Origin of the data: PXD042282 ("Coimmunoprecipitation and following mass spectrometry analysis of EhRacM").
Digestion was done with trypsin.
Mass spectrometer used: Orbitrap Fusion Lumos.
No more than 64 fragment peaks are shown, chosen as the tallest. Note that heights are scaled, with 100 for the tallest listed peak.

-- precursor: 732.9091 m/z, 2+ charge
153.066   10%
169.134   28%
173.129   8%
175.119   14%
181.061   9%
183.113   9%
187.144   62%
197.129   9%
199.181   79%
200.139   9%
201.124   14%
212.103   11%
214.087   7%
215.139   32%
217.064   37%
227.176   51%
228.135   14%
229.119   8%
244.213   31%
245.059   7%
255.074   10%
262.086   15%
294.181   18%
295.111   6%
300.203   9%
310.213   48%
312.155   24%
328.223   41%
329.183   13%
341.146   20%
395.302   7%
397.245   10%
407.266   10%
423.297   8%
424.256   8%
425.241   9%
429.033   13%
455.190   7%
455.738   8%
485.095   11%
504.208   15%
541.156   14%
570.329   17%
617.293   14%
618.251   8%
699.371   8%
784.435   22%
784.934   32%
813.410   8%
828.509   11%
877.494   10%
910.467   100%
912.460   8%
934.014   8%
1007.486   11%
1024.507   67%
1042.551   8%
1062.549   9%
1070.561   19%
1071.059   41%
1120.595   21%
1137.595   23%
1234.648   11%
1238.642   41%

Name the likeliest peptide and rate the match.
LLTINPNEYLFK - 99%

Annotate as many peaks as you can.
LT-CO internal: 187.14
LT-H2O internal: 197.13
a2: 199.18
IN-CO internal: 200.14
NP internal: 212.10
LT internal: 215.14
b2: 227.18
IN internal: 228.14
y2: 294.18
b3-H2O: 310.21
b3: 328.22
TIN internal: 329.18
PNE internal: 341.15
y3: 407.27
b4-H2O: 423.30
NPNE internal: 455.19
y7 2+: 455.74
PNEY internal: 504.21
y4: 570.33
PNEYL internal: 617.29
y5: 699.37
y6: 813.41
y7: 910.47
y8-NH3: 1007.49
y8: 1024.51
y9: 1137.60
y10: 1238.64

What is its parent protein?
Coatomer alpha subunit, putative (EHI_088090, A0A8U0WPY0), residues 569 to 580.